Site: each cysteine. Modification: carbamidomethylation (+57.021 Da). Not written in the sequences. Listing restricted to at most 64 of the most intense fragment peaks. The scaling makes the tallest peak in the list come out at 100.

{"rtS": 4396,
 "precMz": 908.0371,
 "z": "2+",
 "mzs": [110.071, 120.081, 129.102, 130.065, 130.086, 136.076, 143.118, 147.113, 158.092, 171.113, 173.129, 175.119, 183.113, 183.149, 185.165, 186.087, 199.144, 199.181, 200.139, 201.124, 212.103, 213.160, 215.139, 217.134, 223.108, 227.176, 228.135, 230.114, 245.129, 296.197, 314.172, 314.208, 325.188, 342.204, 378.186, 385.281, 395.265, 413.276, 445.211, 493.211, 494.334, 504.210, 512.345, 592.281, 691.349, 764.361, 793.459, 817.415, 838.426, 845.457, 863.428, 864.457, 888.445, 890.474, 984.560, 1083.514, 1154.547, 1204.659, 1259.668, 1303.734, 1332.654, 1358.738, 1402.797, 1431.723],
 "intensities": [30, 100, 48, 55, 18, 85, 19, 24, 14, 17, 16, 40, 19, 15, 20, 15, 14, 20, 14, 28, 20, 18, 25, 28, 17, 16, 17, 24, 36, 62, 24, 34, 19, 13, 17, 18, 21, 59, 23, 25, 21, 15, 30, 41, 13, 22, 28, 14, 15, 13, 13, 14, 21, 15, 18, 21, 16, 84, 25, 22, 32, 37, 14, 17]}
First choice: VTLVVVPDYQLSLAIGK
Probability correct: 90%
Close rivals: none found
Modified residues: none; Precursor mass error: +2.4 ppm; Bonds covered: 6 of 16; Protein match: Transcription termination/antitermination protein NusA (nusA, A0A857DFZ6); Taxon: Dehalobacter restrictus; Precursor neutral mass: 1814.060 Da
Interpreted peaks:
129.102,y1-H2O+
130.086,y1-NH3+
136.076,immonium Y
147.113,y1+
173.129,a2+
183.113,b2-H2O+
201.124,b2+
296.197,b3-H2O+
314.208,b3+
385.281,a4+
395.265,b4-H2O+
413.276,b4+
494.334,b5-H2O+
504.210,internal-PDYQ
512.345,b5+
1204.659,y11+
1303.734,y12+
1402.797,y13+

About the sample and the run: Digest: trypsin. The spectra come from Orbitrap Exploris 480, and fragmentation was by HCD.